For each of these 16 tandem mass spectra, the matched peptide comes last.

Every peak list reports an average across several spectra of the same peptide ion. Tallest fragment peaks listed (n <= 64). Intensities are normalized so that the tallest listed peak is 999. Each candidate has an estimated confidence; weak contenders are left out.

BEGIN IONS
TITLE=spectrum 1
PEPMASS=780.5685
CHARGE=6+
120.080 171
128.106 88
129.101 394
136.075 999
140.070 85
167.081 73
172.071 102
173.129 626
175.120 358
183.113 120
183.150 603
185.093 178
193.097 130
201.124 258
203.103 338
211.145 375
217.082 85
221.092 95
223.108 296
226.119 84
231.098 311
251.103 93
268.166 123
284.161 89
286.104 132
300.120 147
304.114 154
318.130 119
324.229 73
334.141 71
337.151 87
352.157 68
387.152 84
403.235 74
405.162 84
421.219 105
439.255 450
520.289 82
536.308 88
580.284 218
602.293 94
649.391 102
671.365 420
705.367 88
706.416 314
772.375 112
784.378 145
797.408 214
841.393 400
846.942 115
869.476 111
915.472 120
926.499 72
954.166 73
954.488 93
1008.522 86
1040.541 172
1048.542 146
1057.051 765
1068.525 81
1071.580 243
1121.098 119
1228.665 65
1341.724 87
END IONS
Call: PILDPLGYGNVTVTESYTTSDTLKPSVHVHDNRPASNVVVTER
Estimated probability: 90%
Other possibilities: none
Elemental formula: C204H325N57O69
Calculated monoisotopic mass: 4677.3675 Da
Bonds covered: 18 of 42
Stretches of unproven order: P1-I2, V11-L23, S26-V27, H30-D31, N32-R33, P34-E42
Labelled peaks: {"136.075": "imm(Y)", "167.081": "internal PS-H2O", "172.071": "internal GN", "173.129": "internal VT-CO", "175.120": "y1", "183.113": "internal VT-H2O", "183.150": "a2", "185.093": "internal PS", "193.097": "internal GY-CO", "201.124": "internal VT", "203.103": "internal TT", "211.145": "b2", "217.082": "internal ES", "221.092": "internal GY", "223.108": "internal SY-CO", "231.098": "internal TE", "251.103": "internal SY", "268.166": "internal PLG", "284.161": "internal PSV", "286.104": "internal TSD-H2O", "300.120": "internal TES-H2O", "304.114": "internal TSD", "318.130": "internal TES", "324.229": "b3", "352.157": "internal VHD", "405.162": "internal TTSD", "421.219": "internal PSVH", "439.255": "b4", "520.289": "internal PSVHV", "536.308": "b5", "602.293": "internal PLGYGN", "649.391": "b6", "671.365": "y12++", "706.416": "b7", "797.408": "y14++", "846.942": "y15++", "869.476": "b8", "915.472": "y16++", "926.499": "b9", "1008.522": "y18++", "1040.541": "b10", "1048.542": "y19-NH3++", "1057.051": "y19++", "1071.580": "y10", "1121.098": "y20++", "1341.724": "y12"}

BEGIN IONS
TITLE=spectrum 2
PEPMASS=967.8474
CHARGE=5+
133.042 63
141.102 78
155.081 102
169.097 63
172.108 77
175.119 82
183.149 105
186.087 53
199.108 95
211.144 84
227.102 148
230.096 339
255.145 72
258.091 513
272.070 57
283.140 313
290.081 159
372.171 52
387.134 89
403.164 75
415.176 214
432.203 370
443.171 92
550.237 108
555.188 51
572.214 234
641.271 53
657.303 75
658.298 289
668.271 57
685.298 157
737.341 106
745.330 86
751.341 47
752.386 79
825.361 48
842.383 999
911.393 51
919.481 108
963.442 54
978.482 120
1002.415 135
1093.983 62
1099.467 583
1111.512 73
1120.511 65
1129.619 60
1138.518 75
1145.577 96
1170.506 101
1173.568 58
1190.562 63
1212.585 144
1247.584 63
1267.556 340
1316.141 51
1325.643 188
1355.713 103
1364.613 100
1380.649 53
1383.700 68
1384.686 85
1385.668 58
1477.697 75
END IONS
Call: PGQC[Carbamidomethyl]EIPEPRPC[Carbamidomethyl]LQPC[Carbamidomethyl]EHPEPC[Carbamidomethyl]PRPEPIPLPAPC[Carbamidomethyl]PSPEPC[Carbamidomethyl]R
Estimated probability: 90%
Other possibilities: none
Elemental formula: C206H320N60O63S6
Calculated monoisotopic mass: 4834.2005 Da
Bonds covered: 19 of 40
Stretches of unproven order: P1-G2, P7-E8, P9-H18, P19-E20, P21-I28, P37-E38, P39-C40
Labelled peaks: {"133.042": "imm(C(cam))", "141.102": "internal PA-CO", "155.081": "b2", "169.097": "internal PA", "175.119": "y1", "183.149": "internal IP-CO", "186.087": "internal GQ", "199.108": "internal PE-CO", "211.144": "internal IP", "227.102": "internal PE", "230.096": "internal PC[Carbamidomethyl]-CO", "255.145": "a3", "258.091": "internal PC[Carbamidomethyl]", "272.070": "internal C[Carbamidomethyl]E-H2O", "283.140": "b3", "290.081": "internal C[Carbamidomethyl]E", "387.134": "internal PC[Carbamidomethyl]E", "403.164": "internal C[Carbamidomethyl]EI", "415.176": "y3-NH3", "432.203": "y3", "443.171": "b4", "550.237": "y9++", "555.188": "b5-NH3", "572.214": "b5", "641.271": "y5-NH3", "657.303": "a6", "658.298": "y5", "668.271": "b6-NH3", "685.298": "b6", "737.341": "internal PEPRPC[Carbamidomethyl]", "745.330": "y6", "752.386": "internal PRPC[Carbamidomethyl]LQ", "825.361": "y7-NH3", "842.383": "y7", "911.393": "b8", "1002.415": "y8", "1099.467": "y9", "1170.506": "y10", "1212.585": "y21++", "1267.556": "y11", "1325.643": "y23++", "1380.649": "y12", "1477.697": "y13"}

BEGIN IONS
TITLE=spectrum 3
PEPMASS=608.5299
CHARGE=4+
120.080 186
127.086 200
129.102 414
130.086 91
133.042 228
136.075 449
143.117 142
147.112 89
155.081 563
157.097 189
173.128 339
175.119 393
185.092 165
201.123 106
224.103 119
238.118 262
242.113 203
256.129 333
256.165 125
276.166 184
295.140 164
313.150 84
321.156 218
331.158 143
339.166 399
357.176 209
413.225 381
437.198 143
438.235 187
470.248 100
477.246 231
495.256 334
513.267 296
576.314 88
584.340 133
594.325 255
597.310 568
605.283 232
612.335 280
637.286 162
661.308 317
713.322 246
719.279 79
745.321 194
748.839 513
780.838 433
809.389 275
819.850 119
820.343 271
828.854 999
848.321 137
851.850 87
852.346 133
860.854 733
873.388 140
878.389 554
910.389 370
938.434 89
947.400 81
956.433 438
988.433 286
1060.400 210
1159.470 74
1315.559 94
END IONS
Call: PGTTVGVVC[Carbamidomethyl]ATDRDEPDTM[Oxidation]HTR
Estimated probability: 99%
Other possibilities: none
Elemental formula: C97H159N31O38S2
Calculated monoisotopic mass: 2430.0904 Da
Bonds covered: 15 of 21
Stretches of unproven order: P1-G2, T11-D12, R13-E15, P16-D17, T18-M19
Labelled peaks: {"127.086": "a2", "129.102": "internal VG-CO", "133.042": "imm(C(cam))", "155.081": "b2", "157.097": "internal VG", "173.128": "internal TV-CO", "175.119": "y1", "201.123": "internal TV", "238.118": "b3-H2O", "256.129": "b3", "256.165": "internal VGV", "276.166": "y2", "331.158": "y5++", "339.166": "b4-H2O", "357.176": "b4", "413.225": "y3", "437.198": "y7++", "438.235": "b5-H2O", "495.256": "b6-H2O", "513.267": "b6", "584.340": "a7", "594.325": "b7-H2O", "597.310": "y5-CH4SO", "605.283": "y10-CH4SO++", "612.335": "b7", "637.286": "y10++", "661.308": "y5", "713.322": "y12-CH4SO++", "745.321": "y12++", "748.839": "y13-CH4SO++", "780.838": "y13++", "809.389": "y7-CH4SO", "828.854": "y14-CH4SO++", "851.850": "y14-H2O++", "852.346": "y14-NH3++", "860.854": "y14++", "873.388": "y7", "878.389": "y15-CH4SO++", "910.389": "y15++", "938.434": "y8-CH4SO", "956.433": "y17-CH4SO++", "988.433": "y17++"}

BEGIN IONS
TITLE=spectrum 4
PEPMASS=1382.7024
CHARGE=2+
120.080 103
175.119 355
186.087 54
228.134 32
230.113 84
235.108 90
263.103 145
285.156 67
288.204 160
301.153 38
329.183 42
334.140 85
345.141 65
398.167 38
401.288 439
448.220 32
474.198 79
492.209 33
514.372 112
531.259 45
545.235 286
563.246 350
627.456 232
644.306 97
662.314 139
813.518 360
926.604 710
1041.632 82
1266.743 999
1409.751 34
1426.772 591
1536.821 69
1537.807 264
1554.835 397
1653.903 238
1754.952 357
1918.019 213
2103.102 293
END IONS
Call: DFATGAVGQYTVQC[Carbamidomethyl]PQDLGELIIIR
Estimated probability: 99%
Other possibilities: none
Elemental formula: C122H194N32O39S
Calculated monoisotopic mass: 2763.3902 Da
Bonds covered: 19 of 24
Stretches of unproven order: D1-F2, T4-G5, G8-Q9, P15-Q16, G19-E20
Labelled peaks: {"120.080": "imm(F)", "175.119": "y1", "186.087": "internal GQ", "228.134": "internal VQ", "230.113": "internal ATG", "235.108": "a2", "263.103": "b2", "285.156": "internal VGQ", "288.204": "y2", "301.153": "internal ATGA", "329.183": "internal TVQ", "334.140": "b3", "401.288": "y3", "448.220": "internal VGQY", "474.198": "b5-H2O", "492.209": "b5", "514.372": "y4", "545.235": "b6-H2O", "563.246": "b6", "627.456": "y5", "644.306": "b7-H2O", "662.314": "b7", "813.518": "y7", "926.604": "y8", "1041.632": "y9", "1266.743": "y11", "1409.751": "y12-NH3", "1426.772": "y12", "1536.821": "y13-H2O", "1537.807": "y13-NH3", "1554.835": "y13", "1653.903": "y14", "1754.952": "y15", "1918.019": "y16", "2103.102": "y18"}

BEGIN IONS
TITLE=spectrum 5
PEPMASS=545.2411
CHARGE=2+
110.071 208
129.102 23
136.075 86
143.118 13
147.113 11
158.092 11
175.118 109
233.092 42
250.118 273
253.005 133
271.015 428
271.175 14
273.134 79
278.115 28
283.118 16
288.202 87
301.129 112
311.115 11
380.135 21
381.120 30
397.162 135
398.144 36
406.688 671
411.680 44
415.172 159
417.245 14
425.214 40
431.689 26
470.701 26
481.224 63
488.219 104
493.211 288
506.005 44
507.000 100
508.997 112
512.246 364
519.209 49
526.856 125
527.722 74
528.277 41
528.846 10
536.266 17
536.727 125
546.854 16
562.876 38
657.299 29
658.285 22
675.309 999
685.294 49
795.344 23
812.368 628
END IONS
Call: NYHYSSYR
Estimated probability: 99%
Other possibilities: none
Elemental formula: C49H64N14O15
Calculated monoisotopic mass: 1088.4676 Da
Bonds covered: 6 of 7
Stretches of unproven order: S6-Y7
Labelled peaks: {"110.071": "imm(H)", "136.075": "imm(Y)", "158.092": "y1-NH3", "175.118": "y1", "250.118": "a2", "273.134": "internal YH-CO", "278.115": "b2", "301.129": "internal YH", "397.162": "b3-H2O", "398.144": "b3-NH3", "406.688": "y6++", "415.172": "b3", "425.214": "y3", "488.219": "y7++", "512.246": "y4", "536.727": "parent-NH3++", "657.299": "y5-H2O", "658.285": "y5-NH3", "675.309": "y5", "795.344": "y6-NH3", "812.368": "y6"}

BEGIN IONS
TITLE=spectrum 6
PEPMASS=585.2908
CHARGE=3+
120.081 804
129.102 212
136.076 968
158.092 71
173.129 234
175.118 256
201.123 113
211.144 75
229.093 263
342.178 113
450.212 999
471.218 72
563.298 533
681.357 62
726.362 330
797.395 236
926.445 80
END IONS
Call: NNLEPLFEAYLGSMR
Estimated probability: 99%
Other possibilities: none
Elemental formula: C78H120N20O24S
Calculated monoisotopic mass: 1752.8505 Da
Bonds covered: 10 of 14
Stretches of unproven order: P5-L6, G12-M14
Labelled peaks: {"120.081": "imm(F)", "136.076": "imm(Y)", "158.092": "y1-NH3", "175.118": "y1", "211.144": "internal PL", "229.093": "b2", "342.178": "b3", "450.212": "y4", "471.218": "b4", "563.298": "y5", "681.357": "b6", "726.362": "y6", "797.395": "y7", "926.445": "y8"}

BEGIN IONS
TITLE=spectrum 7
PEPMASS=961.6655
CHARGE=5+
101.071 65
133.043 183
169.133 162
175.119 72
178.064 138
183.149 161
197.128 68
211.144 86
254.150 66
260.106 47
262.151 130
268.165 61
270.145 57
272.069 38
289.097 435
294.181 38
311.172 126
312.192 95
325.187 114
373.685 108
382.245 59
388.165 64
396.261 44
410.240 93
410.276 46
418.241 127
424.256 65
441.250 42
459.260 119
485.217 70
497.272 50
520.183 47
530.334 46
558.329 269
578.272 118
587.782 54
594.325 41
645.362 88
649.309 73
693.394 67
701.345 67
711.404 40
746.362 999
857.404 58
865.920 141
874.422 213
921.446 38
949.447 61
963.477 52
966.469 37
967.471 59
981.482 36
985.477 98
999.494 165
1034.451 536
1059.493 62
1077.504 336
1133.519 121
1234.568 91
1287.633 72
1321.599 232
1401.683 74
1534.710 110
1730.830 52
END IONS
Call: PLTFVSSGC[Carbamidomethyl]QPLGGISSVC[Carbamidomethyl]QPVGGISTVC[Carbamidomethyl]QPVGGVSTVC[Carbamidomethyl]QPAC[Carbamidomethyl]GVSR
Estimated probability: 99%
Other possibilities: none
Elemental formula: C201H331N59O67S5
Calculated monoisotopic mass: 4803.2911 Da
Bonds covered: 23 of 46
Stretches of unproven order: P1-L2, S7-C9, P11-L12, I15-T27, V28-Q30, P31-V32, G33-V35, G44-V45
Labelled peaks: {"101.071": "imm(Q)", "133.043": "imm(C(cam))", "169.133": "internal PV-CO", "175.119": "y1", "183.149": "a2", "197.128": "internal PV", "211.144": "b2", "254.150": "internal PVG", "260.106": "internal VC[Carbamidomethyl]", "262.151": "y2", "268.165": "internal PLG", "289.097": "internal C[Carbamidomethyl]Q", "294.181": "b3-H2O", "311.172": "internal PVGG", "312.192": "b3", "325.187": "internal QPV", "373.685": "y7++", "388.165": "internal VC[Carbamidomethyl]Q", "410.240": "internal PVGGV", "418.241": "y4", "424.256": "internal PVGGI", "441.250": "b4-H2O", "459.260": "b4", "485.217": "internal VC[Carbamidomethyl]QP", "497.272": "internal PVGGVS", "530.334": "a5", "558.329": "b5", "578.272": "y5", "645.362": "b6", "649.309": "y6", "746.362": "y7", "865.920": "y17++", "874.422": "y8", "921.446": "a9", "949.447": "b9", "1034.451": "y9", "1059.493": "y20++", "1077.504": "b10", "1133.519": "y10", "1234.568": "y11", "1287.633": "b12", "1321.599": "y12", "1401.683": "b14", "1534.710": "y15", "1730.830": "y17"}

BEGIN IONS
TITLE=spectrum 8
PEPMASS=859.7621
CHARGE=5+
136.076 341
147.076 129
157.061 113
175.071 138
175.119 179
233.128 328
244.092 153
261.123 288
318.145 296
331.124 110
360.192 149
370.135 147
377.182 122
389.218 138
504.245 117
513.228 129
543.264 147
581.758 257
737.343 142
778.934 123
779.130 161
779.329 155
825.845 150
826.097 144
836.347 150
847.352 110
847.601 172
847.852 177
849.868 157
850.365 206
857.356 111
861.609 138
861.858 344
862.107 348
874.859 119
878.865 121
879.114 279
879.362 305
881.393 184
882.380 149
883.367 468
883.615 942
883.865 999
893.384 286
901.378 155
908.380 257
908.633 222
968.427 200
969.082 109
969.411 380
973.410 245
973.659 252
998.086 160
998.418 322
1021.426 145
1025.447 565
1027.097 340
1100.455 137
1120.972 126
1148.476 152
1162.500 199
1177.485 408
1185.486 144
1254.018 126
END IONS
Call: SSSSGPYVSGSGYSSGFGHHESSSGHSSGYTQHGSGSGHSSGHR
Estimated probability: 90%
Other possibilities: none
Elemental formula: C175H248N60O69
Calculated monoisotopic mass: 4293.7742 Da
Bonds covered: 19 of 43
Stretches of unproven order: S3-V8, G10-S11, G12-Y13, G16-H19, S22-H26, S28-Q32, G36-S37, G38-H39, S40-H43
Labelled peaks: {"136.076": "imm(Y)", "147.076": "a2", "157.061": "b2-H2O", "175.071": "b2", "175.119": "y1", "244.092": "b3-H2O", "318.145": "internal GPY", "331.124": "b4-H2O", "360.192": "internal PYV", "504.245": "internal PYVSG", "513.228": "y11++", "543.264": "y5", "581.758": "y12++", "737.343": "y7", "836.347": "y25+++", "849.868": "y17++", "850.365": "y17++ isotope", "881.393": "y9", "893.384": "y18++", "968.427": "y10", "969.082": "y29+++", "998.086": "y30+++", "998.418": "y30+++ isotope", "1025.447": "y11", "1027.097": "y31+++", "1100.455": "y33+++", "1120.972": "y23++", "1148.476": "y35+++", "1162.500": "y12", "1177.485": "y36+++", "1185.486": "y24++", "1254.018": "y25++"}

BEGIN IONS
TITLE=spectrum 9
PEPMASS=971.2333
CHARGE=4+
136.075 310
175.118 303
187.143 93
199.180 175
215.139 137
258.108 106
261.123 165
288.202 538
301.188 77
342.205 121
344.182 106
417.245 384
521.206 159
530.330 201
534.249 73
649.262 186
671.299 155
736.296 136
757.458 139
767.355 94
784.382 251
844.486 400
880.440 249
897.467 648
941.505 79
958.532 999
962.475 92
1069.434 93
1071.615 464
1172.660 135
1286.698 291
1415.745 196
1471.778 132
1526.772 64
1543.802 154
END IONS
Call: ILDVNDNIPYMEQSSYTIEIQENTLNSNLLEIR
Estimated probability: 90%
Other possibilities: none
Elemental formula: C168H269N43O60S
Calculated monoisotopic mass: 3880.9041 Da
Bonds covered: 15 of 32
Stretches of unproven order: I1-D3, V4-N7, P9-I20, N28-L29
Labelled peaks: {"136.075": "imm(Y)", "175.118": "y1", "187.143": "internal TI-CO", "199.180": "a2", "215.139": "internal TI", "258.108": "internal EQ", "261.123": "internal PY", "288.202": "y2", "342.205": "b3", "344.182": "internal TIE", "417.245": "y3", "521.206": "internal PYME", "530.330": "y4", "649.262": "internal PYMEQ", "736.296": "internal PYMEQS", "757.458": "y6", "767.355": "b7-NH3", "784.382": "b7", "844.486": "y7", "880.440": "b8-NH3", "897.467": "b8", "941.505": "y8-NH3", "958.532": "y8", "1071.615": "y9", "1172.660": "y10", "1286.698": "y11", "1415.745": "y12", "1526.772": "y13-NH3", "1543.802": "y13"}

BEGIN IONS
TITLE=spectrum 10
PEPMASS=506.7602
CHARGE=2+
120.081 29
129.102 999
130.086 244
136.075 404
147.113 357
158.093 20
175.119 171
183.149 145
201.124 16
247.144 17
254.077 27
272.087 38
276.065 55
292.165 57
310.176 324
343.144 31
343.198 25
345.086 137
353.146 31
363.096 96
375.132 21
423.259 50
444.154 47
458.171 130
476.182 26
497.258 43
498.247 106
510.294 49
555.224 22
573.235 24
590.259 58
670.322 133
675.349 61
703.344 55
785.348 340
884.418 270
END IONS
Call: KVDC[Carbamidomethyl]SIYK
Estimated probability: 99%
Other possibilities: none
Elemental formula: C44H73N11O14S
Calculated monoisotopic mass: 1011.5059 Da
Bonds covered: 7 of 7
Stretches of unproven order: none
Labelled peaks: {"129.102": "y1-H2O", "130.086": "y1-NH3", "136.075": "imm(Y)", "147.113": "y1", "201.124": "internal SI", "276.065": "internal DC[Carbamidomethyl]", "292.165": "y2-H2O", "310.176": "y2", "343.198": "b3", "345.086": "internal DC[Carbamidomethyl]S-H2O", "363.096": "internal DC[Carbamidomethyl]S", "375.132": "internal VDC[Carbamidomethyl]", "423.259": "y3", "476.182": "internal DC[Carbamidomethyl]SI", "498.247": "parent-NH3++", "510.294": "y4", "573.235": "b5-NH3", "590.259": "b5", "670.322": "y5", "675.349": "a6", "703.344": "b6", "785.348": "y6", "884.418": "y7"}

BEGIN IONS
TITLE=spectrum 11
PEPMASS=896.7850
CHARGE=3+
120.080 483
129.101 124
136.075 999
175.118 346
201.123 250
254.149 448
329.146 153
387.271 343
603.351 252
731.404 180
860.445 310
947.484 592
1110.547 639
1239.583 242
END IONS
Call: GTLYIAEQIPTYVEYSEQTDVLR
Estimated probability: 90%
Other possibilities: none
Elemental formula: C121H186N28O41
Calculated monoisotopic mass: 2687.3330 Da
Bonds covered: 8 of 22
Stretches of unproven order: G1-V13, T19-D20, V21-L22
Labelled peaks: {"136.075": "imm(Y)", "175.118": "y1", "254.149": "b3-H2O", "329.146": "internal AEQ", "387.271": "y3", "603.351": "y5", "731.404": "y6", "860.445": "y7", "947.484": "y8", "1110.547": "y9", "1239.583": "y10"}

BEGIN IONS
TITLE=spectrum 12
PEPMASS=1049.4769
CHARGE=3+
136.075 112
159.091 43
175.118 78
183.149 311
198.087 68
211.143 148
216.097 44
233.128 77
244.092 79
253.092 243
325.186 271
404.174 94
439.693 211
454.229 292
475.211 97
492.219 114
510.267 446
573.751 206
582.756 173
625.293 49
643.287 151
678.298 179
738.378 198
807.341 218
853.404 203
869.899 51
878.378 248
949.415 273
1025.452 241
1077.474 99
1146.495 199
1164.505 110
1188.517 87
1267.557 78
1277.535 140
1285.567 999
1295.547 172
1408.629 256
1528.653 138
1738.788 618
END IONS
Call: HDPAAWEAAQSMIPINEPYGDDLDATYR
Estimated probability: 99%
Other possibilities: none
Elemental formula: C138H200N36O47S
Calculated monoisotopic mass: 3145.4087 Da
Bonds covered: 19 of 27
Stretches of unproven order: H1-D2, P3-A5, P14-I15, N16-E17, G20-D21, A25-Y27
Labelled peaks: {"136.075": "imm(Y)", "159.091": "imm(W)", "175.118": "y1", "183.149": "internal IP-CO", "198.087": "internal QS-H2O", "211.143": "internal IP", "216.097": "internal QS", "244.092": "internal NE", "253.092": "b2", "325.186": "internal PIN", "404.174": "b7++", "439.693": "b8++", "454.229": "internal PINE", "475.211": "b9++", "492.219": "b5", "510.267": "y4", "573.751": "b11-H2O++", "582.756": "b11++", "625.293": "y5", "643.287": "y11++", "678.298": "b6", "738.378": "y6", "807.341": "b7", "853.404": "y7", "869.899": "y15++", "878.378": "b8", "949.415": "b9", "1025.452": "y9", "1077.474": "b10", "1146.495": "b11-H2O", "1164.505": "b11", "1188.517": "y10", "1267.557": "y11-H2O", "1277.535": "b12-H2O", "1285.567": "y11", "1295.547": "b12", "1408.629": "b13", "1528.653": "y13", "1738.788": "y15"}

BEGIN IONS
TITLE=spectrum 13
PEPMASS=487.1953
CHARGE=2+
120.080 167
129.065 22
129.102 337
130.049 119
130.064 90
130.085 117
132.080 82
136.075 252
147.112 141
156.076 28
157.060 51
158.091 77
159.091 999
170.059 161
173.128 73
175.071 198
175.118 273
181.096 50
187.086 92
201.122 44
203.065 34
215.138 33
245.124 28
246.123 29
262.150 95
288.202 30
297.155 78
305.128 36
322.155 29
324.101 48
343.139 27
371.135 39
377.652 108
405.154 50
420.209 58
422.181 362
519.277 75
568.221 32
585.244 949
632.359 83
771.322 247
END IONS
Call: DSWYC[Carbamidomethyl]SR
Estimated probability: 99%
Other possibilities: none
Elemental formula: C41H56N12O14S
Calculated monoisotopic mass: 972.3760 Da
Bonds covered: 5 of 6
Stretches of unproven order: D1-S2
Labelled peaks: {"136.075": "imm(Y)", "158.091": "y1-NH3", "159.091": "imm(W)", "175.071": "a2", "175.118": "y1", "203.065": "b2", "245.124": "y2-NH3", "262.150": "y2", "324.101": "internal YC[Carbamidomethyl]", "371.135": "b3-H2O", "377.652": "y5-NH3++", "405.154": "y3-NH3", "422.181": "y3", "568.221": "y4-NH3", "585.244": "y4", "771.322": "y5"}

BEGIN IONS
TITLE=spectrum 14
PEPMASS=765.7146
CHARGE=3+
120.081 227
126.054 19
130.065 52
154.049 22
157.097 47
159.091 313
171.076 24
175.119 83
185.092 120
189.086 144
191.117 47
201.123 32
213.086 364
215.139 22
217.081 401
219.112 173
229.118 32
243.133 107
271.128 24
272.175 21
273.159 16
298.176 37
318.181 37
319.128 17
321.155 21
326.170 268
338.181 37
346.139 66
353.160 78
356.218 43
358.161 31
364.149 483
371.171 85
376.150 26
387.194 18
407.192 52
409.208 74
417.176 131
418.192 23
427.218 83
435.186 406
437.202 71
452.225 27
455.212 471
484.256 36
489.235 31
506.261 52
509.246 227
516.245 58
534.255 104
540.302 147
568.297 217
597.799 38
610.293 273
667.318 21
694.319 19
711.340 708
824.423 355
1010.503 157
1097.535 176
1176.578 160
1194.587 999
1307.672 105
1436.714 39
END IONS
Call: SEFAVPDLELPSWLTTGNYR
Estimated probability: 99%
Other possibilities: none
Elemental formula: C105H155N25O33
Calculated monoisotopic mass: 2294.1219 Da
Bonds covered: 16 of 19
Stretches of unproven order: S1-E2, P6-L8
Labelled peaks: {"120.081": "imm(F)", "157.097": "internal PS-CO", "159.091": "imm(W)", "175.119": "y1", "185.092": "internal PS", "189.086": "a2", "191.117": "internal FA-CO", "201.123": "internal DL-CO", "213.086": "internal PD", "215.139": "internal LT", "217.081": "b2", "219.112": "internal FA", "229.118": "internal DL", "243.133": "internal LE", "298.176": "internal LPS", "318.181": "internal FAV", "321.155": "y2-NH3", "326.170": "internal PDL", "338.181": "y2", "346.139": "b3-H2O", "353.160": "internal PSW-H2O", "356.218": "internal LEL", "358.161": "internal DLE", "364.149": "b3", "371.171": "internal PSW", "407.192": "a4", "417.176": "b4-H2O", "427.218": "internal ELPS", "435.186": "b4", "452.225": "y3", "455.212": "internal PDLE", "484.256": "internal LPSW", "506.261": "a5", "509.246": "y4", "516.245": "b5-H2O", "534.255": "b5", "568.297": "internal PDLEL", "597.799": "y10++", "610.293": "y5", "694.319": "y6-NH3", "711.340": "y6", "824.423": "y7", "1010.503": "y8", "1097.535": "y9", "1176.578": "y10-H2O", "1194.587": "y10", "1307.672": "y11", "1436.714": "y12"}

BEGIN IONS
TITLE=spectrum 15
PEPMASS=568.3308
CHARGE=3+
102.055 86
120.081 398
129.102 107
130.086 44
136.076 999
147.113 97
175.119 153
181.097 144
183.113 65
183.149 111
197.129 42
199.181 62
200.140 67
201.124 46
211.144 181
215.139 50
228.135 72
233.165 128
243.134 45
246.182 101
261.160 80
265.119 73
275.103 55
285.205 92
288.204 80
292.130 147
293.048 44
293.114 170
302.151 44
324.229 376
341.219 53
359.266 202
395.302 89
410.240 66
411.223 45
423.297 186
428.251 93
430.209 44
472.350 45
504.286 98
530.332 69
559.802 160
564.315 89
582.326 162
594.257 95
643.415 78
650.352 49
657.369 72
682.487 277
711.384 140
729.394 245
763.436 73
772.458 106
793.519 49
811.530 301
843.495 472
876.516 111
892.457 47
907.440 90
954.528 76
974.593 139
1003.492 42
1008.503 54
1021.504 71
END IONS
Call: QVLSPGFYEIPILVK
Estimated probability: 99%
Other possibilities: none
Elemental formula: C83H131N17O21
Calculated monoisotopic mass: 1701.9705 Da
Bonds covered: 12 of 14
Stretches of unproven order: Q1-V2, P5-G6
Labelled peaks: {"102.055": "imm(E)", "120.081": "imm(F)", "129.102": "y1-H2O", "130.086": "y1-NH3", "136.076": "imm(Y)", "147.113": "y1", "183.113": "internal LS-H2O", "183.149": "internal IP-CO", "200.140": "a2", "201.124": "internal LS", "211.144": "internal IP", "215.139": "internal EI-CO", "228.135": "b2", "243.134": "internal EI", "246.182": "y2", "265.119": "internal YE-CO", "275.103": "internal YE-H2O", "285.205": "y5++", "293.114": "internal YE", "302.151": "internal PGF", "324.229": "internal IPI", "341.219": "b3", "359.266": "y3", "410.240": "b4-H2O", "411.223": "b4-NH3", "423.297": "internal PILV", "428.251": "b4", "472.350": "y4", "564.315": "b6-H2O", "582.326": "b6", "594.257": "internal PGFYE", "682.487": "y6", "711.384": "b7-H2O", "729.394": "b7", "793.519": "y7-H2O", "811.530": "y7", "892.457": "b8", "974.593": "y8", "1003.492": "b9-H2O", "1021.504": "b9"}

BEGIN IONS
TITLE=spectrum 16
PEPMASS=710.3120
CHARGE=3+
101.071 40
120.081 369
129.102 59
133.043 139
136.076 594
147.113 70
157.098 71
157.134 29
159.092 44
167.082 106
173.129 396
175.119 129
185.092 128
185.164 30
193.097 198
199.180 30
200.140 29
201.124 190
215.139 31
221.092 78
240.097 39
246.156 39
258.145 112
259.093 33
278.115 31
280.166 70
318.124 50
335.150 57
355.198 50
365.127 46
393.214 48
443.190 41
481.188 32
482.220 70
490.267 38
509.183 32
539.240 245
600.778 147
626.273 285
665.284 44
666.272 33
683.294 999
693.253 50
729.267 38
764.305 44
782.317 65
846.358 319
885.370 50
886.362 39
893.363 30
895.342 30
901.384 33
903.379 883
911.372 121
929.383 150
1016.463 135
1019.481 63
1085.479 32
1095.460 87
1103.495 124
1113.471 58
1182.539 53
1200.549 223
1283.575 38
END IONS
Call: SLGYGSC[Carbamidomethyl]GFPSLGYGSGFC[Carbamidomethyl]R
Estimated probability: 99%
Other possibilities: none
Elemental formula: C93H133N25O29S2
Calculated monoisotopic mass: 2127.9142 Da
Bonds covered: 14 of 19
Stretches of unproven order: S1-L2, Y4-G8
Labelled peaks: {"120.081": "imm(F)", "133.043": "imm(C(cam))", "136.076": "imm(Y)", "157.098": "internal PS-CO", "167.082": "internal PS-H2O", "173.129": "a2", "175.119": "y1", "185.092": "internal PS", "193.097": "internal GY-CO", "201.124": "b2", "221.092": "internal GY", "258.145": "b3", "278.115": "internal GYG", "318.124": "y2-NH3", "335.150": "y2", "355.198": "internal PSLG", "365.127": "internal C[Carbamidomethyl]GF", "443.190": "y8-H2O++", "482.220": "y3", "539.240": "y4", "600.778": "y11++", "626.273": "y5", "665.284": "y6-H2O", "666.272": "y6-NH3", "683.294": "y6", "764.305": "b8-H2O", "782.317": "b8", "846.358": "y7", "885.370": "y8-H2O", "886.362": "y8-H2O isotope", "901.384": "a9", "903.379": "y8", "911.372": "b9-H2O", "929.383": "b9", "1016.463": "y9", "1085.479": "y10-H2O", "1095.460": "b11-H2O", "1103.495": "y10", "1113.471": "b11", "1182.539": "y11-H2O", "1200.549": "y11", "1283.575": "b13"}

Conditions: This sample is of Homo sapiens origin. Ion dissociation was performed by HCD.